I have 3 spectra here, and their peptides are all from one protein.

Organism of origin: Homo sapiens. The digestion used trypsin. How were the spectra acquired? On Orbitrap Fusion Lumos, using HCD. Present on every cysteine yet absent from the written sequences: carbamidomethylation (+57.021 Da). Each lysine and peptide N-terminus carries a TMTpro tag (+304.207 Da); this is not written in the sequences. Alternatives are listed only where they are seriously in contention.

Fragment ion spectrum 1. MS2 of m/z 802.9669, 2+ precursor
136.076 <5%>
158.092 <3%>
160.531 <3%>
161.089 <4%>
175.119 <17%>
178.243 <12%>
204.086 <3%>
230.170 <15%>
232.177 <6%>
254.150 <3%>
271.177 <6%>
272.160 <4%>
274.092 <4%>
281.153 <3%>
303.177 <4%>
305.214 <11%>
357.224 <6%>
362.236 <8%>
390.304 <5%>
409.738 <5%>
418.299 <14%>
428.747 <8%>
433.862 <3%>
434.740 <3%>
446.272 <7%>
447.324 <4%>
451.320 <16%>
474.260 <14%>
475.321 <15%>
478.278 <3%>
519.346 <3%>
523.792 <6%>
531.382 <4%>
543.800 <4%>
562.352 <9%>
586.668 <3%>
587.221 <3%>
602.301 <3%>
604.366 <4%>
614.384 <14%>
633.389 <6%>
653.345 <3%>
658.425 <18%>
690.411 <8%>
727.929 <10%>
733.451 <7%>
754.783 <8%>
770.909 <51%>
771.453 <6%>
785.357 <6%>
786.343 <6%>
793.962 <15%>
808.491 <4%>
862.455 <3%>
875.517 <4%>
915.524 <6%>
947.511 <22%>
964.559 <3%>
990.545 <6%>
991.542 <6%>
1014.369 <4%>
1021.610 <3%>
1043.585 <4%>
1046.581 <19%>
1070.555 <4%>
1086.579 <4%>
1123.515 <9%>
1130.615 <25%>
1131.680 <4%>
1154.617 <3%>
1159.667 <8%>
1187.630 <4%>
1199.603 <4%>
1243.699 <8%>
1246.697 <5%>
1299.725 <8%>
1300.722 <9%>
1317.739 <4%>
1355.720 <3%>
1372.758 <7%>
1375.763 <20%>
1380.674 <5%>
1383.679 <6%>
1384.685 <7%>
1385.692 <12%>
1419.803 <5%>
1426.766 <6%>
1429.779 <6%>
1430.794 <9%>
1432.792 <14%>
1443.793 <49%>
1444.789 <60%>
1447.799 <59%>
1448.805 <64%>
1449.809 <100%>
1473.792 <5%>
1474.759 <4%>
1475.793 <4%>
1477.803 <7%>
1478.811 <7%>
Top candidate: GLSQQEVISALR (99%)
Peak annotations:
y10	1130.615
b6	947.511
b7	1046.581
y6	658.425
y1	175.119
p-H2O^2	793.962
b2	475.321
tag ion	305.214
b10-H2O M+1	1300.722
b3	562.352
b8	1159.667
b10-H2O	1299.725
y11	1243.699
b4	690.411
b1	362.236
y4	446.272
y8	915.524
y2-NH3	271.177
b9	1246.697
b10	1317.739
int(ISA)	272.160
y9	1043.585
a2	447.324
y1-NH3	158.092
int(ISA-H2O)	254.150

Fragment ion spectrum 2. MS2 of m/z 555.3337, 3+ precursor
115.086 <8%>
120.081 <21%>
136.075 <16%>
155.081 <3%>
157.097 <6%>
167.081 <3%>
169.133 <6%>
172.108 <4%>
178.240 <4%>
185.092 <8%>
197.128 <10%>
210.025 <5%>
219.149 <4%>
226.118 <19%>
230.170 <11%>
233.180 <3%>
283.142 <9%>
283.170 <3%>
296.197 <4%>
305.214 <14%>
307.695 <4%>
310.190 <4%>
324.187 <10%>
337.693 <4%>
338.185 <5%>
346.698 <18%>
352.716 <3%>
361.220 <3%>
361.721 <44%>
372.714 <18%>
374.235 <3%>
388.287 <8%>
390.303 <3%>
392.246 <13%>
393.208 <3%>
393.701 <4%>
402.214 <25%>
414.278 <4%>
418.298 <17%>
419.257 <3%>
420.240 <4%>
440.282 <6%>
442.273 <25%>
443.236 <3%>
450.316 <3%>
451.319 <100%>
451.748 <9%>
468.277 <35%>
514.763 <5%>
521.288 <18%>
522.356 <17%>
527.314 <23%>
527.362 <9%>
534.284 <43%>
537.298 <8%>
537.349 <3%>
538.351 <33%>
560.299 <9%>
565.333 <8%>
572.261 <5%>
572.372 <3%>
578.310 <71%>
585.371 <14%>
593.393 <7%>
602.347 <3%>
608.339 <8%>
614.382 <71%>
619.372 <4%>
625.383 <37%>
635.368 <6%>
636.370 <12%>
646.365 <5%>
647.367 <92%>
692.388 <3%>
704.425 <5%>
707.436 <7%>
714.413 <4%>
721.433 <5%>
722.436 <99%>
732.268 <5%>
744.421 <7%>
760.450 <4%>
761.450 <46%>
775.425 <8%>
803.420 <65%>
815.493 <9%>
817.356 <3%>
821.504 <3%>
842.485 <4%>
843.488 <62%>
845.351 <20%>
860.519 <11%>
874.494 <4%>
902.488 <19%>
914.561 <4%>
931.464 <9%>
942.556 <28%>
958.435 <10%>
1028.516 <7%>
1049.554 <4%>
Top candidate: NDLPVVPSSK (99%)
Peak annotations:
y1	451.319
y4	722.436
b3	647.367
b5	843.488
y4^2	361.721
b2	534.284
y3	625.383
y2	538.351
b6	942.556
tag ion	305.214
a5	815.493
b4	744.421
y4-H2O	704.425
a6	914.561
a3	619.372
int(PVV)	296.197
y4-H2O^2	352.716
y5	821.504
b1	419.257

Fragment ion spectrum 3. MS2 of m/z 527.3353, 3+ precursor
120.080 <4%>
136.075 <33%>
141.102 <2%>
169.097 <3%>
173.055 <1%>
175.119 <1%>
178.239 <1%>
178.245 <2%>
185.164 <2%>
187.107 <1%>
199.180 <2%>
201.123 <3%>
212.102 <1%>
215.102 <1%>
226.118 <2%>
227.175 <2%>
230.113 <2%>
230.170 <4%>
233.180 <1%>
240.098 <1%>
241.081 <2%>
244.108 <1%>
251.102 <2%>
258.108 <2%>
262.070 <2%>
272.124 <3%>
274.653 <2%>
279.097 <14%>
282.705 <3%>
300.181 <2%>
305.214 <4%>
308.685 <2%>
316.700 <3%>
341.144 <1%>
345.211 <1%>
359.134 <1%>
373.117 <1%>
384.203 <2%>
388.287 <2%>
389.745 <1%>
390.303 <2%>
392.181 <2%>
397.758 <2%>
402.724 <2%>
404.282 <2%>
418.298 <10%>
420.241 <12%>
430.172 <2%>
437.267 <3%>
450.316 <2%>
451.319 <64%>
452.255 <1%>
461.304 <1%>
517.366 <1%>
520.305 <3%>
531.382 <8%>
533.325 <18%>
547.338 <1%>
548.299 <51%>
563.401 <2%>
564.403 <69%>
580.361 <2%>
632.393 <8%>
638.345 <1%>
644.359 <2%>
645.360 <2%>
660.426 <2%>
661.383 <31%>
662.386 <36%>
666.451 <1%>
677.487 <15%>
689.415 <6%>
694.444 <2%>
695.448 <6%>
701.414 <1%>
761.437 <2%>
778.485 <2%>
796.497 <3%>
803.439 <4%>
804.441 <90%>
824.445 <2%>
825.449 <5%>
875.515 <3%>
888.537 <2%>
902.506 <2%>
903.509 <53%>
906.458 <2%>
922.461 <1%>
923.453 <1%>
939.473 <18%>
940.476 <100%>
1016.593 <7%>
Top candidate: IDVGDVILK (99%)
Peak annotations:
b5	804.441
y2	564.403
y1	451.319
b6	903.509
b2	533.325
y3	677.487
b1	418.298
b3	632.393
b7	1016.593
b4	689.415
tag ion	305.214
a6	875.515
int(DVG)	272.124
y2^2	282.705
int(IL-CO)	199.180
a1	390.303
int(IL)	227.175
int(GD)	173.055
int(DV-CO)	187.107
int(DV)	215.102

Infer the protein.
Tyrosine-protein phosphatase non-receptor type 13 (PTPN13, Q12923).